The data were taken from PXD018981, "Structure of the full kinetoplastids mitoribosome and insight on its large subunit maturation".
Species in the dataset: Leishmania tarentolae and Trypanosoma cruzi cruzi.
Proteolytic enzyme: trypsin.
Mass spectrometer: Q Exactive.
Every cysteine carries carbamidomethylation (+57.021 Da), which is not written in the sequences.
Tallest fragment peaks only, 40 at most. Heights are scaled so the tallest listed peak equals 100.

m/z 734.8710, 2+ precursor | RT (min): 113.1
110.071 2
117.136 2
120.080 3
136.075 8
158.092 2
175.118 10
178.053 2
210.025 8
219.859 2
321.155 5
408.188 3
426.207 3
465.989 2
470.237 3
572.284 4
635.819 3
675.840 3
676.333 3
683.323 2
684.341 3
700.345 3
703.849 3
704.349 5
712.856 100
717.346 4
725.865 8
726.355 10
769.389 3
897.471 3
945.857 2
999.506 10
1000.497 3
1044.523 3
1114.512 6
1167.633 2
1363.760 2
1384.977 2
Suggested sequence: TPRDWLQFSYR [99%]
Modified residues: none; Theoretical neutral mass: 1467.7259 Da; Mass error: +1.1 ppm; Matched intensity: 39%; Cleavages seen: 8 of 10; Measured neutral mass: 1467.727 Da
Fragment ions:
110.071 2 n/a
117.136 2 n/a
120.080 3 immonium F
136.075 8 immonium Y
158.092 2 y1-17
175.118 10 y1
178.053 2 n/a
210.025 8 n/a
219.859 2 n/a
321.155 5 y2-17
408.188 3 y3-17
426.207 3 n/a
465.989 2 n/a
470.237 3 b4
572.284 4 y4
635.819 3 y9^2
675.840 3 y10-17^2
676.333 3 n/a
683.323 2 y5-17
684.341 3 y10^2
700.345 3 y5
703.849 3 n/a
704.349 5 n/a
712.856 100 n/a
717.346 4 n/a
725.865 8 precursor-18^2
726.355 10 precursor-17^2
769.389 3 b6
897.471 3 b7
945.857 2 n/a
999.506 10 y7
1000.497 3 n/a
1044.523 3 b8
1114.512 6 y8
1167.633 2 n/a
1363.760 2 n/a
1384.977 2 n/a